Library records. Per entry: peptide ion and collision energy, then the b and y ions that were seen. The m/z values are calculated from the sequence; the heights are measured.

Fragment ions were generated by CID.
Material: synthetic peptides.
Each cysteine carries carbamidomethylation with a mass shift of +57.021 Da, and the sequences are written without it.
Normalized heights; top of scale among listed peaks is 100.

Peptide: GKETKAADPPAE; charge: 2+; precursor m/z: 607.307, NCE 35
186.124	1.00 = b2;
315.166	1.00 = b3;
316.150	5.00 = y3;
413.203	93.99 = y4;
416.214	1.00 = b4;
498.261	4.00 = b10²⁺;
528.230	5.00 = y5;
533.780	20.00 = b11²⁺;
544.309	4.00 = b5;
599.267	1.00 = y6;
670.304	2.00 = y7;
686.383	6.00 = b7;
798.399	2.00 = y8;
801.410	100.00 = b8;
898.463	2.00 = b9;
899.447	5.00 = y9;
1028.490	5.00 = y10

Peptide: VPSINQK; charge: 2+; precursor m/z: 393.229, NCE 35
197.128	8.00 = b2;
284.160	1.00 = b3;
295.169	2.00 = y5²⁺;
343.695	100.00 = y6²⁺;
502.298	2.00 = y4;
589.330	23.00 = y5;
686.383	12.00 = y6

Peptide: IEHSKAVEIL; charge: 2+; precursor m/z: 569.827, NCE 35
243.134	4.00 = b2;
245.186	7.00 = y2;
333.682	2.00 = b6²⁺;
374.229	5.00 = y3;
380.193	6.00 = b3;
383.216	11.00 = b7²⁺;
447.738	12.00 = b8²⁺;
448.764	58.01 = y8²⁺;
467.225	2.00 = b4;
473.297	2.00 = y4;
504.280	100.00 = b9²⁺;
513.285	8.00 = y9²⁺;
595.320	2.00 = b5;
666.357	3.00 = b6;
672.429	3.00 = y6;
759.461	9.00 = y7;
765.425	15.00 = b7;
894.468	20.00 = b8;
896.520	8.00 = y8;
1007.552	5.00 = b9

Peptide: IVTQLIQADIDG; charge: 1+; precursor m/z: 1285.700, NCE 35
555.350	8.00 = b5;
618.273	4.00 = y6;
668.434	14.00 = b6;
731.357	4.00 = y7;
796.493	17.00 = b7;
844.441	2.00 = y8;
867.530	37.01 = b8;
972.500	1.00 = y9;
982.557	60.01 = b9;
1073.547	4.00 = y10;
1095.641	100.00 = b10;
1210.668	43.99 = b11

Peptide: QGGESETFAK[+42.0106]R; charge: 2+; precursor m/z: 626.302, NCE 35
186.087	2.00 = b2;
243.109	3.00 = b3;
345.224	50.98 = y2;
372.151	12.00 = b4;
397.214	5.00 = y6²⁺;
416.262	93.99 = y3;
440.730	4.00 = y7²⁺;
459.183	4.00 = b5;
505.251	11.00 = y8²⁺;
533.762	11.00 = y9²⁺;
539.246	5.00 = b10²⁺;
562.273	24.00 = y10²⁺;
563.330	81.01 = y4;
588.226	13.00 = b6;
664.378	100.00 = y5;
689.274	8.00 = b7;
793.420	34.01 = y6;
836.342	8.00 = b8;
880.452	66.02 = y7;
907.379	5.00 = b9;
1009.495	10.00 = y8;
1066.516	9.00 = y9;
1077.485	7.00 = b10;
1123.538	8.00 = y10

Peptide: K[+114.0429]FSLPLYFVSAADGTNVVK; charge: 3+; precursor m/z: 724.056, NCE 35
246.181	9.00 = y2;
309.184	1.00 = y6²⁺;
345.250	7.00 = y3;
390.214	2.00 = b2;
437.735	1.00 = y9²⁺;
459.293	29.00 = y4;
477.246	2.00 = b3;
481.251	3.00 = y10²⁺;
482.269	6.00 = b7²⁺;
530.785	4.00 = y11²⁺;
555.803	18.01 = b8²⁺;
560.340	9.00 = y5;
590.330	15.00 = b4;
604.320	4.00 = y12²⁺;
605.337	37.99 = b9²⁺;
617.362	43.99 = y6;
648.853	33.01 = b10²⁺;
684.372	34.01 = b11²⁺;
685.851	7.00 = y13²⁺;
687.382	2.00 = b5;
732.389	34.01 = y7;
777.404	54.98 = b13²⁺;
790.920	3.00 = y15²⁺;
800.466	5.00 = b6;
803.426	68.02 = y8;
805.914	11.00 = b14²⁺;
847.462	6.00 = y16²⁺;
856.438	28.00 = b15²⁺;
874.463	20.00 = y9;
890.978	1.00 = y17²⁺;
913.460	8.00 = b16²⁺;
961.495	33.01 = y10;
962.994	34.01 = b17²⁺;
963.530	60.99 = b7;
964.512	9.00 = y18²⁺;
1012.528	100.00 = b18²⁺;
1060.563	3.00 = y11;
1110.598	10.00 = b8;
1209.667	4.00 = b9

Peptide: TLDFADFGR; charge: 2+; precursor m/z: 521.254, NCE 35
215.139	27.00 = b2;
232.140	2.00 = y2;
330.166	18.99 = b3;
379.209	8.00 = y3;
414.188	2.00 = y7²⁺;
470.730	2.00 = y8²⁺;
477.234	10.00 = b4;
494.236	18.99 = y4;
548.271	7.00 = b5;
565.273	27.00 = y5;
663.298	4.00 = b6;
712.341	25.00 = y6;
810.367	2.00 = b7;
827.368	100.00 = y7

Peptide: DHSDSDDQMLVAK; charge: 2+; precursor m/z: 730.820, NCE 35
218.150	3.57 = y2;
253.093	39.28 = b2;
317.218	10.71 = y3;
340.125	14.28 = b3;
386.623	10.71 = b7²⁺;
430.302	7.14 = y4;
455.152	17.86 = b4;
503.747	7.14 = y9²⁺;
542.184	21.42 = b5;
561.343	7.14 = y5;
572.714	7.14 = b10²⁺;
622.248	14.28 = b11²⁺;
657.211	21.42 = b6;
673.306	100.00 = y12²⁺;
689.401	25.00 = y6;
772.238	14.28 = b7;
804.428	17.86 = y7;
900.297	7.14 = b8;
919.455	7.14 = y8;
1006.487	28.56 = y9;
1031.337	10.71 = b9;
1121.514	42.85 = y10;
1144.421	21.42 = b10;
1208.546	96.44 = y11;
1243.490	28.56 = b11;
1314.527	28.56 = b12

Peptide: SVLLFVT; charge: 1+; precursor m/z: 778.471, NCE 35
300.192	5.00 = b3;
413.276	6.00 = b4;
479.286	3.00 = y4;
560.344	40.99 = b5;
592.370	7.00 = y5;
659.413	100.00 = b6

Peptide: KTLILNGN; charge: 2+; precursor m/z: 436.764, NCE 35
133.061	3.06 = y1;
190.082	5.10 = y2;
228.663	2.04 = b4²⁺;
230.150	3.06 = b2;
285.205	13.27 = b5²⁺;
304.125	15.31 = y3;
342.226	6.12 = b6²⁺;
343.234	8.16 = b3;
370.737	23.47 = b7²⁺;
417.209	31.64 = y4;
456.318	46.95 = b4;
530.293	10.21 = y5;
569.402	29.59 = b5;
643.377	2.04 = y6;
683.445	9.19 = b6;
740.466	100.00 = b7